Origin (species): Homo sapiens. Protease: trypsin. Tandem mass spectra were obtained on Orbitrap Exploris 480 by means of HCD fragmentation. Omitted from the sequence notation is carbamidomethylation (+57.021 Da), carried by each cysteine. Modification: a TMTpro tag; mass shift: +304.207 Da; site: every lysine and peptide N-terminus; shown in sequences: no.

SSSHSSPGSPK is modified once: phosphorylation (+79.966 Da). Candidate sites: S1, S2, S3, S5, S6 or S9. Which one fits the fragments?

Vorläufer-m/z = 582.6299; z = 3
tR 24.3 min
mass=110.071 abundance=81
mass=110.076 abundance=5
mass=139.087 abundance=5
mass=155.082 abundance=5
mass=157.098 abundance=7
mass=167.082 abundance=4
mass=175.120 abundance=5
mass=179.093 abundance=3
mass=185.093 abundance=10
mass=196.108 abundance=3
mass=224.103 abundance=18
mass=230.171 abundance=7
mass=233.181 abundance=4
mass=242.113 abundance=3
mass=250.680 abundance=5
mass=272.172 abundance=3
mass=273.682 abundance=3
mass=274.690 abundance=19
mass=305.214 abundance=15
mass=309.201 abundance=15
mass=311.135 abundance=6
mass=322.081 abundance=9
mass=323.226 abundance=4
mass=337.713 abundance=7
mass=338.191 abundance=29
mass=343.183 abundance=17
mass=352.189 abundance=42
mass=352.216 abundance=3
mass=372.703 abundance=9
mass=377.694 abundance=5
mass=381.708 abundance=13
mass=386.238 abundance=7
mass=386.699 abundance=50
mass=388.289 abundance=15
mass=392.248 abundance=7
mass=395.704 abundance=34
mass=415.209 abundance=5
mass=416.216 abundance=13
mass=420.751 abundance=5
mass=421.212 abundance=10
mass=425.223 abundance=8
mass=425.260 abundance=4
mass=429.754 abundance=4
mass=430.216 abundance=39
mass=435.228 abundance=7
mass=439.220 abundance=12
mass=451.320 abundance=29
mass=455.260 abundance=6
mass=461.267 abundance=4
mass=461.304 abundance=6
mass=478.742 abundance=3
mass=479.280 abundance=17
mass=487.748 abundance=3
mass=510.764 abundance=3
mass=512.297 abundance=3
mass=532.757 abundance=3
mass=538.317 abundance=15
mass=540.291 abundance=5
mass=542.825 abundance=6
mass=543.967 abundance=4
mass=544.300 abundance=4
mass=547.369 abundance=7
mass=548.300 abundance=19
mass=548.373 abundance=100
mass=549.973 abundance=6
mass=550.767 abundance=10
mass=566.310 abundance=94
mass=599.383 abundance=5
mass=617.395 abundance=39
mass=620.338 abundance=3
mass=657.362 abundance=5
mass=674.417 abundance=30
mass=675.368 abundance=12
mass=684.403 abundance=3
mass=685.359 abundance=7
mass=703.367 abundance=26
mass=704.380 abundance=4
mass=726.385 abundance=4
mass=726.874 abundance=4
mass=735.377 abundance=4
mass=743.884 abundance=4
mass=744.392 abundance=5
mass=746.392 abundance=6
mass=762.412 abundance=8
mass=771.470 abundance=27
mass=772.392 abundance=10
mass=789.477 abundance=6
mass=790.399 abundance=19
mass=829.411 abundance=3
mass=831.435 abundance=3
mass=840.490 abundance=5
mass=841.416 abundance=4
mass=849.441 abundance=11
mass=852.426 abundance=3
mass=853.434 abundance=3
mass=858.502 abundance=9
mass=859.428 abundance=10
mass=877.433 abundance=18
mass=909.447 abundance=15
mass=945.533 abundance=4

Modified at S9: SSSHSSPGS(ph)PK. The observation of y5²⁺ at 435.228, b6²⁺ at 439.220 and b6 at 877.433 is consistent with S9 and inconsistent with S6. When tested against b5²⁺ at 395.704, b5 at 790.399 and b6 at 877.433, the placement at S9 holds and the placement at S5 does not. ion(s): b4²⁺ at 352.189, b5²⁺ at 395.704 and b3 at 566.310 | fits: S9 | does not fit: S3.

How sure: near certain, 99%
Peaks accounted for:
y1: 451.320
y2: 548.373
y2²⁺: 274.690
y4: 772.392
y4²⁺: 386.699
y5²⁺: 435.228
y6²⁺: 478.742
b1: 392.248
b2: 479.280
b3: 566.310
b4: 703.367
b4²⁺: 352.189
b5: 790.399
b5²⁺: 395.704
b6: 877.433
b6²⁺: 439.220
b7²⁺: 487.748
y3-H3PO4: 617.395
y3-H3PO4²⁺: 309.201
y4-H3PO4: 674.417
y4-H3PO4²⁺: 337.713
y4-H2O²⁺: 377.694
y5-H3PO4: 771.470
y5-NH3: 852.426
y5-H3PO4²⁺: 386.238
y6-H3PO4: 858.502
y6-H3PO4²⁺: 429.754
y7-H3PO4: 945.533
b2-H2O: 461.267
b3-H2O: 548.300
b4-H2O: 685.359
b4-H2O²⁺: 343.183
b6-H2O: 859.428
b6-H2O²⁺: 430.216
b9-H3PO4²⁺: 550.767
a3: 538.317
a5: 762.412
a6: 849.441
precursor-H3PO4³⁺: 549.973
internal-PG: 155.082
internal-SP-CO: 157.098
internal-SP-H2O: 167.082
internal-SP: 185.093
internal-SPG-H2O: 224.103
internal-SPG: 242.113
internal-PGS(ph): 322.081
immonium H: 110.071
intact tag: 305.214